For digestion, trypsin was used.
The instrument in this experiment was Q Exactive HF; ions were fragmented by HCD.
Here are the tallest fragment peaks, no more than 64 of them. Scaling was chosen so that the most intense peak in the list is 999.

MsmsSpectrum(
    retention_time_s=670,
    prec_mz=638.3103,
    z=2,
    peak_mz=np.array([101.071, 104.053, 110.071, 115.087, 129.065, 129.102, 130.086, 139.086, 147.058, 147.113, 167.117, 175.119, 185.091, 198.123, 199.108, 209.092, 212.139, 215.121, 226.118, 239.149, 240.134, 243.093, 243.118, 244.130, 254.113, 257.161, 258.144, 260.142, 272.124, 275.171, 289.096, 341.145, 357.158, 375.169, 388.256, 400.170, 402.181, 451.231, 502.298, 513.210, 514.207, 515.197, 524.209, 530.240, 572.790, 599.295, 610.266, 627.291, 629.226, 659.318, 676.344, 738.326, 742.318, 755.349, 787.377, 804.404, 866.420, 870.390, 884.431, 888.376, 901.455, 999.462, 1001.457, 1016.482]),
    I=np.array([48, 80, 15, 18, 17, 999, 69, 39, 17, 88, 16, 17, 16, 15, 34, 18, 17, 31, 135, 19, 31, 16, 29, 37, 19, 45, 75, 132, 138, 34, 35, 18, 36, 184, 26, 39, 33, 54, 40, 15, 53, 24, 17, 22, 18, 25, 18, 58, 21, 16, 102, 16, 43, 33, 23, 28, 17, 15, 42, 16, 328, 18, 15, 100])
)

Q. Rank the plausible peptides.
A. MKDPQC(+71.04)NLQK 90%

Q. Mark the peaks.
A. 129.102 -> y1-H2O | 901.455 -> y7 | 375.169 -> b3 | 226.118 -> int PQ | 260.142 -> b2 | 676.344 -> y5 | 1016.482 -> y8 | 147.113 -> y1 | 104.053 -> immonium M | 258.144 -> y2-NH3 | 130.086 -> y1-NH3 | 627.291 -> int PQC(+71.04)NL | 451.231 -> y7(2+) | 514.207 -> int PQC(+71.04)N | 101.071 -> immonium Q | 257.161 -> y2-H2O | 884.431 -> y7-NH3 | 502.298 -> y4 | 244.130 -> int KD | 357.158 -> b3-H2O | 289.096 -> int C(+71.04)N | 275.171 -> y2 | 755.349 -> int PQC(+71.04)NLQ | 402.181 -> int C(+71.04)NL | 243.118 -> b2-NH3 | 804.404 -> y6 | 388.256 -> y3 | 787.377 -> y6-NH3 | 530.240 -> int QC(+71.04)NL | 999.462 -> y8-NH3 | 572.790 -> y9(2+) | 341.145 -> int DPQ | 888.376 -> b7 | 659.318 -> y5-NH3 | 1001.457 -> b8 | 198.123 -> int PQ-CO

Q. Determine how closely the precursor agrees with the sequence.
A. m/z calculated: 638.3128. Resulting error: -4.0 ppm.